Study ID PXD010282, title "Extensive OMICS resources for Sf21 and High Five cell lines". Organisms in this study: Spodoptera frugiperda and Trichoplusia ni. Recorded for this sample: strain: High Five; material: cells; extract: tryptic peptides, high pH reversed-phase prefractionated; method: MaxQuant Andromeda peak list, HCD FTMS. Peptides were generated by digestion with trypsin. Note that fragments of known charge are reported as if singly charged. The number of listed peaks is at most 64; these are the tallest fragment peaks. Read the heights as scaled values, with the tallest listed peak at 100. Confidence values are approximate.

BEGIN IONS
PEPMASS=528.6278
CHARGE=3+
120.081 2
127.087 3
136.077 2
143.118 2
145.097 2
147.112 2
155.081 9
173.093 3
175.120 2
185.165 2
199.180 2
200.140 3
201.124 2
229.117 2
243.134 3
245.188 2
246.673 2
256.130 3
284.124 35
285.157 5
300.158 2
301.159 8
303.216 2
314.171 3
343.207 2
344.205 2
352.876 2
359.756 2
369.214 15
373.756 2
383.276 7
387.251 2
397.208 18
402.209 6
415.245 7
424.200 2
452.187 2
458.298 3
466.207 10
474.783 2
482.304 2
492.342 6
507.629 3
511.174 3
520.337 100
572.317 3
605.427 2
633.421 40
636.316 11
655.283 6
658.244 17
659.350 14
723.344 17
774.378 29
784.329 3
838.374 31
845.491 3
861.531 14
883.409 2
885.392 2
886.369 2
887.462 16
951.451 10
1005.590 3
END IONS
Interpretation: RLLHIIDSGIGM[Oxidation]SR, probability 99%
Modifications: oxidation on M12
Chemical formula: C67H118N22O20S
Calculated mass: 1582.8613 Da
Precursor mass error: +0.1 ppm
Intensity explained: 63%
Backbone bonds with an ion: 9 of 13
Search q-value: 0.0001
Species: Trichoplusia ni
Observed mass: 1582.862 Da
Order taken from the database: R1-L3, G11-S13
Fragment ions: b2-NH3++ at 127.087, y1+ at 175.120, int ID-CO at 201.124, int ID at 229.117, b6++ at 373.756, b3+ at 383.276, y4-CH4SO+ at 402.209, y4+ at 466.207, b8++ at 474.783, a4+ at 492.342, b4+ at 520.337, y6-CH4SO+ at 572.317, a5+ at 605.427, b5+ at 633.421, y6+ at 636.316, y7-CH4SO+ at 659.350, y7+ at 723.344, y8-CH4SO+ at 774.378, y8+ at 838.374, b7+ at 861.531, y9-CH4SO+ at 887.462, y9+ at 951.451, b9+ at 1005.590